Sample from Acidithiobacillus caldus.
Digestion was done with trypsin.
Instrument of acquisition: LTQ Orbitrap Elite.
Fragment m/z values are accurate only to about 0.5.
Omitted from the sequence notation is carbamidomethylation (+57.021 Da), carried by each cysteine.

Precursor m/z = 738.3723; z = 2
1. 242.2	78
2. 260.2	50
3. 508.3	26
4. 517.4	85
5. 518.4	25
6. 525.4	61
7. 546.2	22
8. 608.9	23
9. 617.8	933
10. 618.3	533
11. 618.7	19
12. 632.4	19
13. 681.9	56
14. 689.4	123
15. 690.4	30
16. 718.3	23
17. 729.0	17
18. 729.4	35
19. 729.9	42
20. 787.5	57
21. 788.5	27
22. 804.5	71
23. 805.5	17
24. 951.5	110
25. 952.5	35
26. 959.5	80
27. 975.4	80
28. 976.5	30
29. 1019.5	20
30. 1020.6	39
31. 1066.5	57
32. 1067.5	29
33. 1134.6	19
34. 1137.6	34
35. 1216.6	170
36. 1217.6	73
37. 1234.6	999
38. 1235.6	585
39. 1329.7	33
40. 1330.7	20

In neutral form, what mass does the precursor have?
1474.730 Da, from (m/z − 1.00728) × 2.

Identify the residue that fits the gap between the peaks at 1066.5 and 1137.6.
The gap comes to 71.1. The residue that fits is alanine (A), residue mass 71.0.

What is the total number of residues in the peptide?
Length: 14 residues.

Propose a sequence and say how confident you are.
* LKPADFDGDAADLK, probability 0.99

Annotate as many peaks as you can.
1234.6 y12, 617.8 y12²⁺, 1235.6 y12 13C, 1216.6 b12, 689.4 y7, 951.5 y9, 517.4 y5, 959.5 b9, 804.5 y8, 525.4 b5, 1066.5 y10, 787.5 b7, 681.9 y13²⁺, 260.2 y2, 952.5 y9 13C, 729.4 p-H2O²⁺, 1137.6 y11, 1329.7 b13, 690.4 y7 13C, 1067.5 y10 13C, 788.5 b7 13C, 508.3 b5-NH3, 518.4 y5 13C, 1330.7 b13 13C, 632.4 y6, 805.5 y8 13C

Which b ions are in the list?
b5, b7, b9, b12 and b13.

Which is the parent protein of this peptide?
Glycine cleavage system H protein (gcvH, A0A1E7YWM3), residues 98 to 111.

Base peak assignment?
The peak at m/z 1234.6 comes from y12, that is, the last 12 residues (PADFDGDAADLK), charge 1+.

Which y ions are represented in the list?
y2, y5, y6, y7, y8, y9, y10, y11, y12 and y13.